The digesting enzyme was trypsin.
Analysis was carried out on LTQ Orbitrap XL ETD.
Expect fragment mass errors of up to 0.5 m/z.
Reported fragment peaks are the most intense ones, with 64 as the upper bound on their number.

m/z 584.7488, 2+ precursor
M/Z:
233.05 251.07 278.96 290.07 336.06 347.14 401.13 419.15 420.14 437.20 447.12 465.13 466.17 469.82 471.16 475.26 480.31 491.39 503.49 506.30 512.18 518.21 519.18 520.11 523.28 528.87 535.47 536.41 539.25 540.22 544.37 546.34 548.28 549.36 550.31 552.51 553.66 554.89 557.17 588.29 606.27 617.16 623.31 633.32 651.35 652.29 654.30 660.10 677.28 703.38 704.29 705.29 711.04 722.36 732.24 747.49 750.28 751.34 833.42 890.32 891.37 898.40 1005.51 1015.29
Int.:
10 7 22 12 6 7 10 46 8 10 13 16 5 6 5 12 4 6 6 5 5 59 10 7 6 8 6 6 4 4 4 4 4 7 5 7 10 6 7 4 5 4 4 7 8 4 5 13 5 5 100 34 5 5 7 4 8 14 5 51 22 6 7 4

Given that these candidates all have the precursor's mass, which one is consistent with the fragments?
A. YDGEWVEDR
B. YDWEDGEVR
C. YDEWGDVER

Option A: YDGEWVEDR.

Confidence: firm, 99%
What each peak is: y2 (290.07) | y3 (419.15) | y4 (518.21) | y5 (704.29) | y6 (833.42) | y7 (890.32) | y8 (1005.51) | b2 (278.96) | b3 (336.06) | b4 (465.13) | b5 (651.35) | b6 (750.28) | y3-H2O (401.13) | b4-H2O (447.12) | b6-H2O (732.24) | a2 (251.07) | y3 iso1 (420.14) | b4 iso1 (466.17) | y4 iso1 (519.18) | b5 iso1 (652.29) | y5 iso1 (705.29) | y7 iso1 (891.37)